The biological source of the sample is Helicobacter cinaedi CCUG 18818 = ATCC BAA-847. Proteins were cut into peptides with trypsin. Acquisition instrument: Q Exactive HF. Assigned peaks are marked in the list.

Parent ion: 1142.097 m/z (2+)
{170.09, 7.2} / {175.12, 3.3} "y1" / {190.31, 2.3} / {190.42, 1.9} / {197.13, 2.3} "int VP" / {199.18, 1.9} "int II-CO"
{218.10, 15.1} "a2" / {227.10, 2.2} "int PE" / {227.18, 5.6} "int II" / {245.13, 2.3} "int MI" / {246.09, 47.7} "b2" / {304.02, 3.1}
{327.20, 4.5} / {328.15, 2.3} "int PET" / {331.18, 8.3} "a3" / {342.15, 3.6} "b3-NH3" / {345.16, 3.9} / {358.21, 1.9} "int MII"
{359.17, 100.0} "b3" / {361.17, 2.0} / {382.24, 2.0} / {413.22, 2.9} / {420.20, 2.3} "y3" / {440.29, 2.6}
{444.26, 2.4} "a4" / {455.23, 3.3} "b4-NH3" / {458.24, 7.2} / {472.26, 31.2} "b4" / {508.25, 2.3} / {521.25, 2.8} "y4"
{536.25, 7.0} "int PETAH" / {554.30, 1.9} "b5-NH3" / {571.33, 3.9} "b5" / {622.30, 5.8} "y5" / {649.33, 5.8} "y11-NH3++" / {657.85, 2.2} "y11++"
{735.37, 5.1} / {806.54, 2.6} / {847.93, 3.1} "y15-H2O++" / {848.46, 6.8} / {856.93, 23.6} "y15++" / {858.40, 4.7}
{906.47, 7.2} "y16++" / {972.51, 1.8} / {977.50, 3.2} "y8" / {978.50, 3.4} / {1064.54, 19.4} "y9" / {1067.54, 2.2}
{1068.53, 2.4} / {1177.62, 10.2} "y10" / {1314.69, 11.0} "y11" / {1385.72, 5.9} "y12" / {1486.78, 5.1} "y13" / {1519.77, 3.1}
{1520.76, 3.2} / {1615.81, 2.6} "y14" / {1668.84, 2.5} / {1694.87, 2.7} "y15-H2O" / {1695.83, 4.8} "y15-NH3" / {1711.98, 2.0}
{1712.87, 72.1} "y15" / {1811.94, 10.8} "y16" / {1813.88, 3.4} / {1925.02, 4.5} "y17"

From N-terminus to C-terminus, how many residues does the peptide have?
The peptide has 20 residues.

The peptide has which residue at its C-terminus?
Arginine, R.

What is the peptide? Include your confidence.
NMIIVPETAHISEILTTMNR (prob. 0.99)